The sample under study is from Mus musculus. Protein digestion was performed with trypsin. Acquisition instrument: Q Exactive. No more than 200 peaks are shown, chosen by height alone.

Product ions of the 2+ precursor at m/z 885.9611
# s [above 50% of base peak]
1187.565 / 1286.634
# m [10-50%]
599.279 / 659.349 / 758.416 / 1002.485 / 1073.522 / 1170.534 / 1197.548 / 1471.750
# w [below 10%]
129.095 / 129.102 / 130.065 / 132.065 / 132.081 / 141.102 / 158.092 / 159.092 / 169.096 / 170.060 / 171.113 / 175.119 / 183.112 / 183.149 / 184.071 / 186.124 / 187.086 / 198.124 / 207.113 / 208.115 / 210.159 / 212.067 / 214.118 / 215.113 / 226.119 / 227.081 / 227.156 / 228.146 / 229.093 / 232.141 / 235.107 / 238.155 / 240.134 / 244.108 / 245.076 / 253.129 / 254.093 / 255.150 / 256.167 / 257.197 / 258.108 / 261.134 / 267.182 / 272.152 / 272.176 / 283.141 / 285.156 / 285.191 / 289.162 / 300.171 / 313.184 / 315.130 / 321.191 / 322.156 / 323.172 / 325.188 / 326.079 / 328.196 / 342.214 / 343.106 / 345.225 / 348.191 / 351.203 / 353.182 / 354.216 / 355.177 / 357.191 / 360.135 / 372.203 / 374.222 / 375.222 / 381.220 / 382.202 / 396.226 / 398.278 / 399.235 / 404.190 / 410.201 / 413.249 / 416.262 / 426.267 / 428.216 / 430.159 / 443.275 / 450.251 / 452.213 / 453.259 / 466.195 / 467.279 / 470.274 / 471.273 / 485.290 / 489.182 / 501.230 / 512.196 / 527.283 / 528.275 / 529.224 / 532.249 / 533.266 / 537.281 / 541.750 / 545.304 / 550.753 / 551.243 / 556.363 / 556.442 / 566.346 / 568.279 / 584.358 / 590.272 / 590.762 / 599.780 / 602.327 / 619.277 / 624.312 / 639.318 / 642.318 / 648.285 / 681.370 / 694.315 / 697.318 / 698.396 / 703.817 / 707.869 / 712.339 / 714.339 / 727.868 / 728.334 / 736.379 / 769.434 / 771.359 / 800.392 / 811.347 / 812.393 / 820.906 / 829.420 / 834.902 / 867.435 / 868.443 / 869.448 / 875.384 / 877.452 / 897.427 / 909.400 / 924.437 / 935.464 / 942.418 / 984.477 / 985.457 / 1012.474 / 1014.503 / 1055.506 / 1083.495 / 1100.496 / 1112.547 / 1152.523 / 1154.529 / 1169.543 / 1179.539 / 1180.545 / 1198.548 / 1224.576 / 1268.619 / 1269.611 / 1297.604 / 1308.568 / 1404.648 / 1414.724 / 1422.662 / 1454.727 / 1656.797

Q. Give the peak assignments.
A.
m/z 1187.565: y12
m/z 1286.634: y13
m/z 1471.750: y15
m/z 1073.522: y11
m/z 1002.485: y10
m/z 659.349: y7
m/z 1170.534: y12-NH3
m/z 758.416: y8
m/z 736.379: y15 2+
m/z 584.358: b5
m/z 1454.727: y15-NH3
m/z 1414.724: y14
m/z 829.420: y16 2+
m/z 877.452: p-NH3 2+
m/z 707.869: y14 2+
m/z 566.346: b5-H2O
m/z 869.448: y9-H2O
m/z 1269.611: y13-NH3
m/z 416.262: y4
m/z 300.171: b2
m/z 602.327: y6
m/z 820.906: y16-NH3 2+
m/z 272.176: a2
m/z 985.457: y10-NH3
m/z 186.124: GK internal
m/z 769.434: b7
m/z 471.273: WGKV internal
m/z 372.203: WGK internal
m/z 556.363: a5
m/z 727.868: y15-NH3 2+
m/z 485.290: b4
m/z 698.396: b6
m/z 357.191: b3
m/z 1055.506: y11-H2O
m/z 1268.619: y13-H2O
m/z 642.318: y7-NH3
m/z 984.477: y10-H2O
m/z 681.370: b6-NH3
m/z 232.141: y2
m/z 867.435: b8-NH3
m/z 285.191: GKV internal
m/z 399.235: y4-NH3
m/z 345.225: y3
m/z 545.304: y5
m/z 159.092: imm W
m/z 430.159: NADE internal
m/z 175.119: y1
m/z 467.279: b4-H2O
m/z 328.196: y3-NH3
m/z 315.130: GGEA internal
m/z 528.275: y5-NH3
m/z 285.156: VNA internal
m/z 244.108: WG internal
m/z 215.113: y2-NH3
m/z 214.118: VN internal
m/z 413.249: KVNA internal
m/z 158.092: y1-NH3
m/z 342.214: KVN internal
m/z 245.076: DE internal
m/z 258.108: GEA internal
m/z 171.113: LG internal

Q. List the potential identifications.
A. LWGKVNADEVGGEALGR
Match probability: 99%

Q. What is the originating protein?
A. Beta-globin (Hbbt1, A8DUK2), residues 15 to 31 (not unique: other genes encoding it, 1).